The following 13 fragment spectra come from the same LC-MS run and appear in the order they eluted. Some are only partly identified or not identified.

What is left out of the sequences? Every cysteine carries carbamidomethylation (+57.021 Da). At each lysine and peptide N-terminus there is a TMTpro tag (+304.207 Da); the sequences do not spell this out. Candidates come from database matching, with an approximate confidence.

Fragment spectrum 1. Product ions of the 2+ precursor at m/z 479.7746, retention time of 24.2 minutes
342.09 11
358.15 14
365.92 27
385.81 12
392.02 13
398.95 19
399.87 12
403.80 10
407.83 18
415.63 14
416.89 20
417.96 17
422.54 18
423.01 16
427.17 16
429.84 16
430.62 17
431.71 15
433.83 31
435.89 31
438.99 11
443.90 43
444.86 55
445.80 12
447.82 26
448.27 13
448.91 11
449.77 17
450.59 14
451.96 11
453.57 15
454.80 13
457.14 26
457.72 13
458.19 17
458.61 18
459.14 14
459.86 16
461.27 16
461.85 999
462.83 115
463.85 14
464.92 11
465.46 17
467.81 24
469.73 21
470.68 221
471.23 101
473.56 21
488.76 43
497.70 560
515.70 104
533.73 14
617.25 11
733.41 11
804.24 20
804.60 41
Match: no peptide assigned

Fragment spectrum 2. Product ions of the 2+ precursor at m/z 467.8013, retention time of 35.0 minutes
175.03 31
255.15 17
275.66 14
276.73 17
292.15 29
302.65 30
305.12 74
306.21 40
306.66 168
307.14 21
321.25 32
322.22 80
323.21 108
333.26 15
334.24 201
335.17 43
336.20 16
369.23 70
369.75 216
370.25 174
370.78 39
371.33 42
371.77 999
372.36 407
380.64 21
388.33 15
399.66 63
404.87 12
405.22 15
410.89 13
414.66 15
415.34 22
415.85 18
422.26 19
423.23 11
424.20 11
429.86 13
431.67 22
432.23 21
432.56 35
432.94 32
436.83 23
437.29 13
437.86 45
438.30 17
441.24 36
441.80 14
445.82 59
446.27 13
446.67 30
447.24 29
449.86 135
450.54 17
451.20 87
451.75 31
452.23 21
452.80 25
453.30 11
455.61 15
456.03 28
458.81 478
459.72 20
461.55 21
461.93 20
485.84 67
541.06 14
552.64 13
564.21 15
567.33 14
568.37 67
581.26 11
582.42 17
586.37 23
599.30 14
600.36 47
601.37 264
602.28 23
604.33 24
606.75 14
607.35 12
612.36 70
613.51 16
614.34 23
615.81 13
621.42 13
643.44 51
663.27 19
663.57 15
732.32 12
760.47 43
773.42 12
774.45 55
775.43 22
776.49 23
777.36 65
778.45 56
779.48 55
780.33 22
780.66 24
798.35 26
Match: unidentified

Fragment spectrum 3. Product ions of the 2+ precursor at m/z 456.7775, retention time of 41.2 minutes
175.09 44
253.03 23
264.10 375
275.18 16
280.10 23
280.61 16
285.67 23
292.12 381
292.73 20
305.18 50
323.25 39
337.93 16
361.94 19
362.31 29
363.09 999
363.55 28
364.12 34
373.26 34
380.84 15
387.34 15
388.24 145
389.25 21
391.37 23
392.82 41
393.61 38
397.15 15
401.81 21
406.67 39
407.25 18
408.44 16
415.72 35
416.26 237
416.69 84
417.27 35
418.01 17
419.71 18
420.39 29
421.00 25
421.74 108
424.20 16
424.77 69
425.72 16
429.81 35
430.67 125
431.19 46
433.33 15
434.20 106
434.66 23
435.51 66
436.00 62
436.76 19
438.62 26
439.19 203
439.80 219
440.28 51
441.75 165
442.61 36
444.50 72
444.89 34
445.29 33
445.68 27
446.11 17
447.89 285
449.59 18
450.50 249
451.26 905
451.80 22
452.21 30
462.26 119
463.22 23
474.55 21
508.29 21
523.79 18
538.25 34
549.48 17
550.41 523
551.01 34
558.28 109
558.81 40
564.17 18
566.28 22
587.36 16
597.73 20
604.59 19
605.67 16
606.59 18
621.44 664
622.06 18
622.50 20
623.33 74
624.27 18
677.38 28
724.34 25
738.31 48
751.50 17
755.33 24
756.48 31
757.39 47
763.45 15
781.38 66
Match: unknown

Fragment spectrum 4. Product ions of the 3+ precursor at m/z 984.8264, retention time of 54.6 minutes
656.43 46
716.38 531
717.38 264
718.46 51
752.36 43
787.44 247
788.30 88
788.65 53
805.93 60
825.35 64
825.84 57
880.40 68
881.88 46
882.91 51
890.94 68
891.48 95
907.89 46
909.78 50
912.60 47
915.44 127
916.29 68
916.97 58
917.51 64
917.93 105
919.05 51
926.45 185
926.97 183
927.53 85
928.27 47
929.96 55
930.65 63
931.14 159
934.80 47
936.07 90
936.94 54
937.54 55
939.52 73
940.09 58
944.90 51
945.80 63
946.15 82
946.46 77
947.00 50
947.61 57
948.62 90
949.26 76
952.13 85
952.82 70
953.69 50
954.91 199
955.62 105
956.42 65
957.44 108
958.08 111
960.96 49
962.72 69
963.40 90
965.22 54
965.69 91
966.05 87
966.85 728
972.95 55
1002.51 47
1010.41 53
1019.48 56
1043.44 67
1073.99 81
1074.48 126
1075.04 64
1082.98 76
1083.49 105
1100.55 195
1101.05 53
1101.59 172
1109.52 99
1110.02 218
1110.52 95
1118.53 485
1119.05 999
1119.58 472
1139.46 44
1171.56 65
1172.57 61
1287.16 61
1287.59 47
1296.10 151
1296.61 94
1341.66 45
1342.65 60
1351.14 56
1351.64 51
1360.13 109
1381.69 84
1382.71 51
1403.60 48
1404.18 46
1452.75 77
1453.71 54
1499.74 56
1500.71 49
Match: none found

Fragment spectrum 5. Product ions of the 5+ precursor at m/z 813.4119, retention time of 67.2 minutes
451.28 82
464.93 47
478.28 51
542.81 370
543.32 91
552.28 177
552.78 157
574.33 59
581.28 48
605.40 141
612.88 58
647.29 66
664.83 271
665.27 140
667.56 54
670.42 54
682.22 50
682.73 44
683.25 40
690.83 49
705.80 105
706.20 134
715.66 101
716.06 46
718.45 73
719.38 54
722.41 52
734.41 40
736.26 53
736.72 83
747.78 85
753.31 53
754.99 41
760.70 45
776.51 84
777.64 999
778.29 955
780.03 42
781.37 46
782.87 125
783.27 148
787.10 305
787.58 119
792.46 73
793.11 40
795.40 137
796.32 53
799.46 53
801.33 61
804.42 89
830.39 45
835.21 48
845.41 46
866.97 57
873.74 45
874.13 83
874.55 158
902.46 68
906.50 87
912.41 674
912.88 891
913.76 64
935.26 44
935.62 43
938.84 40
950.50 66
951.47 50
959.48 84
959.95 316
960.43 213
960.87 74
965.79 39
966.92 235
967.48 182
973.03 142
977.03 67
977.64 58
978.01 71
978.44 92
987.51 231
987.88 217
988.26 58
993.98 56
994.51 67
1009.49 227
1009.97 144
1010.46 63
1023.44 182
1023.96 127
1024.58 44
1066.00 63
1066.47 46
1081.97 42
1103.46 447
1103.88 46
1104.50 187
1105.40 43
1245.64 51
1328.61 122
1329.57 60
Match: SMKEPGTAYDDDVLGKDPQPADMDHYVR
Confidence: near certain, 98%
Precursor mass error: -1.3 ppm
Order not shown by the fragments: S1-E4, P5-A8, G15-D17, P18-Q19, P20-A21, D22-D24, H25-R28
What each peak is: b17 3+ (912.88), y9 (1103.46), b4 2+ (542.81), b12 2+ (959.95), y11 2+ (664.83), y14 2+ (966.92), b13 2+ (1009.49), y15 2+ (1023.44), y9 2+ (552.28), b8 2+ (706.20), y11 (1328.61), b9 2+ (787.58), y11 isotope (1329.57), y4 (574.33), y19 2+ (1245.64), y7 (935.26)

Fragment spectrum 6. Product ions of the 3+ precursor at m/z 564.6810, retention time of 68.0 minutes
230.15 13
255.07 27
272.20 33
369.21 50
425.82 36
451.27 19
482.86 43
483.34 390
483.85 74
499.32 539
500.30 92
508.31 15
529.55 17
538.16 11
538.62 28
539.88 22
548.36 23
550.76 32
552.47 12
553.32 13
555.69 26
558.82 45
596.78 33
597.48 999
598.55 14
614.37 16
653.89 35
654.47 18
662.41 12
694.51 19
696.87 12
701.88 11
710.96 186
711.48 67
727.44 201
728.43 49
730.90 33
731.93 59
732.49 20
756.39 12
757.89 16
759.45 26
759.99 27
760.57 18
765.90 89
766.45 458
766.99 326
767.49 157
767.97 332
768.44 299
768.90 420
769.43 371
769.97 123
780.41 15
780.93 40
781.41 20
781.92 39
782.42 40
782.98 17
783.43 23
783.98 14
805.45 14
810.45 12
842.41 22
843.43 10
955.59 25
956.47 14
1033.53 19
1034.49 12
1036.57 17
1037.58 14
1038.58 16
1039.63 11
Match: KLDIDLNPR
Confidence: near certain, 99%
Precursor mass error: -0.9 ppm
Order not shown by the fragments: none
What each peak is: b5 2+ (597.48), y4 (499.32), b3 2+ (483.34), y6 (727.44), b7 2+ (710.96), y4 isotope (500.30), y6 isotope (728.43), precursor-H2O 3+ (558.82), b2 2+ (425.82), b6 2+ (653.89), y2 (272.20), y2-NH3 (255.07), b8 2+ (759.45), y8 (955.59), b4 2+ (539.88), y7 (842.41), y8 isotope (956.47), y7 isotope (843.43)

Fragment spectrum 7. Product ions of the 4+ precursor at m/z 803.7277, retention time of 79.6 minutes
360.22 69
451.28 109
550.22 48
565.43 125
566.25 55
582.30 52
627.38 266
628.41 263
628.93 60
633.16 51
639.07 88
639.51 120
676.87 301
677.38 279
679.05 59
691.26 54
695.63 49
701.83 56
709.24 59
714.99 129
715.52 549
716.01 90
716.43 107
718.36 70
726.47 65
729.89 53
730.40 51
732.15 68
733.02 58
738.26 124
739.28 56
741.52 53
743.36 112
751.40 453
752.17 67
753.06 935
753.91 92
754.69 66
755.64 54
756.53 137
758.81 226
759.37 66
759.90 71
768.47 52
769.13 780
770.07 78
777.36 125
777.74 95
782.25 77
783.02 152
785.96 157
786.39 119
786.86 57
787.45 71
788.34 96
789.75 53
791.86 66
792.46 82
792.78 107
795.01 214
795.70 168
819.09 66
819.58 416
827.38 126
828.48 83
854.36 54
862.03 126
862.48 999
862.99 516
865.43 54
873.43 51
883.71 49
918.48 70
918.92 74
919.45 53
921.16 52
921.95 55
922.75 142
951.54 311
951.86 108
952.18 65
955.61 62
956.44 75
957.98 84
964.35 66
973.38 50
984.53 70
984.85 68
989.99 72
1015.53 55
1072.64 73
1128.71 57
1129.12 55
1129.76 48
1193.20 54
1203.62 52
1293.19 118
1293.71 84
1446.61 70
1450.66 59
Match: no confident match

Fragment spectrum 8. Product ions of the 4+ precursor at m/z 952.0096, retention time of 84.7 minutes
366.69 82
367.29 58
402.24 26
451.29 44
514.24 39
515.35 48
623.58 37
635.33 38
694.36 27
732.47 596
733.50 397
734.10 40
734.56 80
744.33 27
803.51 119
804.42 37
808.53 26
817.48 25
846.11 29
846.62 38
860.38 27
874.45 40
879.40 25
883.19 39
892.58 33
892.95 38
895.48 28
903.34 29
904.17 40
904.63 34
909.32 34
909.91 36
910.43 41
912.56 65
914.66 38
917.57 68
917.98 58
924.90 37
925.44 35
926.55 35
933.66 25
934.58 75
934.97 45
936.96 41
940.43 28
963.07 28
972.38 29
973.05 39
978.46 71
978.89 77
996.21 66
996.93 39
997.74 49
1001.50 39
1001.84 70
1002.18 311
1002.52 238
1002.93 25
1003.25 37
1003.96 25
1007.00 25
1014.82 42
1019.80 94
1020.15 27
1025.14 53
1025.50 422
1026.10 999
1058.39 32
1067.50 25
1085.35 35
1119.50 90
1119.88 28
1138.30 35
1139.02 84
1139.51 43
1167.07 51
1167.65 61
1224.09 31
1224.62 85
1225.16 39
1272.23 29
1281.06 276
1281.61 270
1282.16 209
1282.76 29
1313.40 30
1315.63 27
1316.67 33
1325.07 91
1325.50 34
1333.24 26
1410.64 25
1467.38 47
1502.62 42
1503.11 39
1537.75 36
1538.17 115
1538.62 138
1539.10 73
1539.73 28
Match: TDSGSPVAVAVVVEDSDADRGDISGGGLAAPIAK
Confidence: very likely, 90%
Precursor mass error: +1.4 ppm
Order not shown by the fragments: T1-A18, D19-I23, S24-L28, I32-A33
What each peak is: y4 (732.47), b18 2+ (1002.18), b23 2+ (1281.06), y5 (803.51), y4 2+ (366.69), y1 (451.29), y6 (874.45), y3 (635.33), y5 isotope (804.42)

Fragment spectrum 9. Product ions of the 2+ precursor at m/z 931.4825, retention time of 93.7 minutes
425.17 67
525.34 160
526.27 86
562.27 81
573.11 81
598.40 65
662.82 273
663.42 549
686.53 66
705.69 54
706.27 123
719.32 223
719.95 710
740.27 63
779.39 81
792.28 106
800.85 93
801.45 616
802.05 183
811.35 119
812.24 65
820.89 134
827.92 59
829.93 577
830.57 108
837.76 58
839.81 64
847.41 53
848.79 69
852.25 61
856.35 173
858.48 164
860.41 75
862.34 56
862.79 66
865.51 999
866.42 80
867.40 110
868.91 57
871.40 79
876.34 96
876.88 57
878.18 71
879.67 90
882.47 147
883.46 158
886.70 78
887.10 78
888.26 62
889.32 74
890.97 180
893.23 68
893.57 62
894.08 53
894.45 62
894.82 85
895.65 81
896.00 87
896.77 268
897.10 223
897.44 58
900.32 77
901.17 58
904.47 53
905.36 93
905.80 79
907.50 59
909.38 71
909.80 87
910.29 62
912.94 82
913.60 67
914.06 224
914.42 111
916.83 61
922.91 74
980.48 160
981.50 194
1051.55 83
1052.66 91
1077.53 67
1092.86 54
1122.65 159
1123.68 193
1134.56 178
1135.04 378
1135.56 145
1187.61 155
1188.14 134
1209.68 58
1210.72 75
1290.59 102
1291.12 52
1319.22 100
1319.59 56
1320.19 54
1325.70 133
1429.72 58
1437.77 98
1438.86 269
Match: unassigned

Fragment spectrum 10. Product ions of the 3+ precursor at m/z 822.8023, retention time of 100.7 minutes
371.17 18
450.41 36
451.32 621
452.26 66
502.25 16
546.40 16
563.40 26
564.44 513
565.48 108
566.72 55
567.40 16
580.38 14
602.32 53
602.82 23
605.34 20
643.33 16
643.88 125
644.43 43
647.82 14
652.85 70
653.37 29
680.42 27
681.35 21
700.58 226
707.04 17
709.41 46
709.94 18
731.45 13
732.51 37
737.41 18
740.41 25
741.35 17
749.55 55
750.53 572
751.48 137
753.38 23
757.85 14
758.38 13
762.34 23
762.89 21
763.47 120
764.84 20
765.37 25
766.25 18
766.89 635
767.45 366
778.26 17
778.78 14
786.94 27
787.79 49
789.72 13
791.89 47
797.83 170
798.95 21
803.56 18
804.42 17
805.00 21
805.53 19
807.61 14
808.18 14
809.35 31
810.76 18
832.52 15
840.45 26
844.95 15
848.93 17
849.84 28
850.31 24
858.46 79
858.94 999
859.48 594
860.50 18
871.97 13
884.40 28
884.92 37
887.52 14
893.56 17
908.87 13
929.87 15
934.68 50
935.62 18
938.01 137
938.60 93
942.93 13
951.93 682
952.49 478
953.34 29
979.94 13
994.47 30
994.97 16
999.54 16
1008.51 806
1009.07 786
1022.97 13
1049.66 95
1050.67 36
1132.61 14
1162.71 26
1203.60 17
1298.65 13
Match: AVEHVYEATLDLAWLK
Confidence: near certain, 99%
Precursor mass error: +1.4 ppm
Order not shown by the fragments: A1-V5, Y6-A8, L12-A13
What each peak is: b13 2+ (858.94), b15 2+ (1008.51), b14 2+ (951.93), b11 2+ (766.89), y1 (451.32), y3 (750.53), y2 (564.44), b10-H2O 2+ (700.58), y3 isotope (751.48), b9-H2O 2+ (643.88), y2 isotope (565.48), y6 (1049.66), b9 2+ (652.85), y1 isotope (452.26), b8 2+ (602.32), y5 (934.68), b10 2+ (709.41), y6 isotope (1050.67), b5 (840.45), y7 (1162.71), y5 isotope (935.62)

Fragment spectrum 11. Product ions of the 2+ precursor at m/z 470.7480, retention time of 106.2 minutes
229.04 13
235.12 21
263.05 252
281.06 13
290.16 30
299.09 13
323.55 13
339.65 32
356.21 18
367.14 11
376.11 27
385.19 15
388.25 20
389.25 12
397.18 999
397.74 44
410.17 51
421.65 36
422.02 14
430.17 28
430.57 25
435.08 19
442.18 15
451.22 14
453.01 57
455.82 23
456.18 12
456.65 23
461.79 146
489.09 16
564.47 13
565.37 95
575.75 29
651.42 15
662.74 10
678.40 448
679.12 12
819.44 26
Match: not identified

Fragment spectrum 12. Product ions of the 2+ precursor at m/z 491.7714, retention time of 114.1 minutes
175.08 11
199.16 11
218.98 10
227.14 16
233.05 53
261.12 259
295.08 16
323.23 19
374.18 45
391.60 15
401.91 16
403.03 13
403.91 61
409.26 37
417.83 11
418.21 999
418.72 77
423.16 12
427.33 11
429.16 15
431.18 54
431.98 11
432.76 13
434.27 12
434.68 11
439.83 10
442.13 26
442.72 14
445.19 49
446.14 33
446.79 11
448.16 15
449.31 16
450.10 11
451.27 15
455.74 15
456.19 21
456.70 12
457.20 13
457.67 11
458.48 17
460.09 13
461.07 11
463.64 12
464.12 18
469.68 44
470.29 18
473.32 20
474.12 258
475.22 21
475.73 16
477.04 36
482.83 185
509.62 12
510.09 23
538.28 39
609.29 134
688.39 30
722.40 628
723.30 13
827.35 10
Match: no peptide assigned

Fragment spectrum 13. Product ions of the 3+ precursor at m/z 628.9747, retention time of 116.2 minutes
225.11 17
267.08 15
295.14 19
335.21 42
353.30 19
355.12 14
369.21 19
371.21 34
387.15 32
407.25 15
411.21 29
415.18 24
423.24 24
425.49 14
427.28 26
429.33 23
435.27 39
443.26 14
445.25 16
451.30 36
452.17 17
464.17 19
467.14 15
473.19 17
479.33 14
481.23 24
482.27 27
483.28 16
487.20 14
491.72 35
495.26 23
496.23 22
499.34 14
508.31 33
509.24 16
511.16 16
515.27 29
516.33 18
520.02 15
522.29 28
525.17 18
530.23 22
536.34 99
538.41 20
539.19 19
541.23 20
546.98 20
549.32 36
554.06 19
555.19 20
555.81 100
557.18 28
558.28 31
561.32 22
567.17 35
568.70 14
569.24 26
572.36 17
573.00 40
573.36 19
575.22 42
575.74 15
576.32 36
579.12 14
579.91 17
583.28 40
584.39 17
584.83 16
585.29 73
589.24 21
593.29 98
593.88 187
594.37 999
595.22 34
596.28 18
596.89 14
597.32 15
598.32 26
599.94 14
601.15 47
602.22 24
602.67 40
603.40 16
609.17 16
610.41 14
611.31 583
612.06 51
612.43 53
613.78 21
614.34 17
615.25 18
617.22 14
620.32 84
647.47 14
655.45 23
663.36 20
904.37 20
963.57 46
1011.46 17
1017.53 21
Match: no peptide assigned

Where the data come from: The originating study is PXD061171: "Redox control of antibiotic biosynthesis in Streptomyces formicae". In terms of species, the sample is from Streptomyces formicae. Sample details: material: whole-cell biomass; medium: SFM agar; time: 5 days growth. Enzymatic digestion was performed using trypsin. The measurements used Orbitrap Eclipse as the mass spectrometer and CID for fragmentation. Fragment m/z values are accurate only to about 0.5.